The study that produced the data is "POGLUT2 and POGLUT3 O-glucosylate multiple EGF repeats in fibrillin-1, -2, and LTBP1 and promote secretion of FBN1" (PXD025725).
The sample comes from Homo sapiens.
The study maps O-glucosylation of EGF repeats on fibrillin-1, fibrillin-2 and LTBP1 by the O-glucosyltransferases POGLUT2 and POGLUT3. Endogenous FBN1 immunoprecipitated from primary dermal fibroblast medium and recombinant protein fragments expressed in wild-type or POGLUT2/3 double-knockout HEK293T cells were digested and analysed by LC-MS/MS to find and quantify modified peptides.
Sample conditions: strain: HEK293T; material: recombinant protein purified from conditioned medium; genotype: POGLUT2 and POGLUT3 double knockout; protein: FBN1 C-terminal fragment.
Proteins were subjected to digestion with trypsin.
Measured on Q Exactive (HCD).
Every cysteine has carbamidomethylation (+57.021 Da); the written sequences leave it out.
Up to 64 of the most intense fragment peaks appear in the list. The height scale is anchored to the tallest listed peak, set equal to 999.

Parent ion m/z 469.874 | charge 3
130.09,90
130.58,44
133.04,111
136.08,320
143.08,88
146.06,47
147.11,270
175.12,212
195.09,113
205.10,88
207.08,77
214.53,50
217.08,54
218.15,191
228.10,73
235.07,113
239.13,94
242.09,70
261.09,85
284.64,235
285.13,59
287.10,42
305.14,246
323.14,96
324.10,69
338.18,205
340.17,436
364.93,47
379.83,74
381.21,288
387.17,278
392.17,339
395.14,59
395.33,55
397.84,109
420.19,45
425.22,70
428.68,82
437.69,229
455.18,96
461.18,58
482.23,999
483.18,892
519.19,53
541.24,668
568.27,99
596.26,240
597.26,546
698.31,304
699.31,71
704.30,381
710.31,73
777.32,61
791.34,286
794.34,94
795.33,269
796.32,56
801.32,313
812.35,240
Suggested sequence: HGQCINTDGSYR - 0.99
Modifications: only the fixed ones | Backbone bonds with an ion: 10 of 11 | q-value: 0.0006 | From protein: Fibrillin-1 (FBN1, P35555) | Location: 2139-2150 | Organism: Homo sapiens
Peak identities: 175.12 y1+, 338.18 y2+, 425.22 y3+, 482.23 y4+, 597.26 y5+, 698.31 y6+, 812.35 y7+, 195.09 b2+, 323.14 b3+, 483.18 b4+, 242.09 b4++, 596.26 b5+, 710.31 b6+, 794.34 y7-H2O+, 795.33 y7-NH3+, 305.14 b3-H2O+, 455.18 b8-NH3++, 568.27 a5+, 704.30 parent++, 217.08 internal TD, 133.04 Imm-C(cam), 136.08 Imm-Y